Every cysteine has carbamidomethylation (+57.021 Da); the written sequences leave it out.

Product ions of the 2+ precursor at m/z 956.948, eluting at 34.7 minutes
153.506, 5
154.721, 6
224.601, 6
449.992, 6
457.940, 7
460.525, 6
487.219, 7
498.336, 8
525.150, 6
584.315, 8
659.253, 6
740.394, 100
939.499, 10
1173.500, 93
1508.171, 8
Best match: REESEAVEAGDPPEELR [possible, 60%]
Fragment matches: y6 at 740.394, b11 at 1173.500

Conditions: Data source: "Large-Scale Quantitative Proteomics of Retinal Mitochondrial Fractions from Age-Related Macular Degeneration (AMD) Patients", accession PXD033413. The sample was obtained from Homo sapiens. Conditions of this sample: material: retinal pigment epithelium, organelle-enriched fraction; clinical group: early AMD (Minnesota Grading System stage 2). The proteins were cleaved with trypsin. Note that the instrument was Orbitrap Fusion Lumos.